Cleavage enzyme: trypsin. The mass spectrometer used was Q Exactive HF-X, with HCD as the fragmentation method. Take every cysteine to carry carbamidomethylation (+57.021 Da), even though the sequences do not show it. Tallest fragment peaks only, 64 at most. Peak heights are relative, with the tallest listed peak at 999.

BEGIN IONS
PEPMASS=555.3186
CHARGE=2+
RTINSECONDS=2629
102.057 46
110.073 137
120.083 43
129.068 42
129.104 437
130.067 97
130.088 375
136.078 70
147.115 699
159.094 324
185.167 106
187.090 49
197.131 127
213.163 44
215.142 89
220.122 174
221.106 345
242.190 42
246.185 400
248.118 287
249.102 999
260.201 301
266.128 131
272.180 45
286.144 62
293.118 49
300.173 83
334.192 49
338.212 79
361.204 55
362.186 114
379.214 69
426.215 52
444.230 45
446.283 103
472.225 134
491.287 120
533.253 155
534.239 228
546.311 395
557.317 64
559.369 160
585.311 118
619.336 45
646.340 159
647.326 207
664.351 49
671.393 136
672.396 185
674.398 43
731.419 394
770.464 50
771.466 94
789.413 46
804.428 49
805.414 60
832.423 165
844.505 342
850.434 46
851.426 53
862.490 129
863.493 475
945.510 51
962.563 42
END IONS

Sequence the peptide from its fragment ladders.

In neutral form, the 2+ precursor at m/z 555.3186 has a mass of 1108.623 Da.

y ions read from the C-terminal end; the starting point is water plus a proton (19.018):
y1 147.115: +128.097 = K
y2 260.201: +113.086 = L/I
y3 446.283: +186.082 = W
y4 559.369: +113.086 = L/I
y5 674.398: +115.029 = D
y6 731.419: +57.021 = G
y7 844.505: +113.086 = L/I
Going from the last y ion to the whole peptide (MH+): 265.12 = perhaps H + Q (order unknown)

b ladder, read from the N-terminal end, beginning with a proton (1.007):
b2 266.128: +265.121 = perhaps H + Q (order unknown)
b3 379.214: +113.086 = L/I
b(n) 664.351: +285.137 = perhaps E + R, or V + W (order unknown)
b(n) 850.434: +186.083 = W
Subtracting water and the last b ion from MH+: 241.19 = perhaps K + L/I (order unknown)

Together the steps give [gap 265.121]LGDLWLK, with each open stretch written as its mass. Each L may be isoleucine.

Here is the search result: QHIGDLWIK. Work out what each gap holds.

QH accounts for the 265.121 gap (calc. 265.117).
The peptide's calculated mass is 1108.603 Da.

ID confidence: 99%
Assignments: [(147.115, "y1"), (260.201, "y2"), (446.283, "y3"), (559.369, "y4"), (674.398, "y5"), (731.419, "y6"), (844.505, "y7"), (491.287, "y8^2"), (266.128, "b2"), (379.214, "b3"), (664.351, "b6"), (850.434, "b7"), (129.104, "y1-18"), (130.088, "y1-17"), (242.190, "y2-18"), (248.118, "b2-18"), (249.102, "b2-17"), (361.204, "b3-18"), (362.186, "b3-17"), (533.253, "b5-18"), (534.239, "b5-17"), (646.340, "b6-18"), (647.326, "b6-17"), (832.423, "b7-18"), (945.510, "b8-18"), (546.311, "parent-18^2"), (272.180, "int(LW-28)"), (286.144, "int(IGD)"), (300.173, "int(LW)"), (472.225, "int(GDLW)"), (110.073, "Imm-H"), (159.094, "Imm-W")]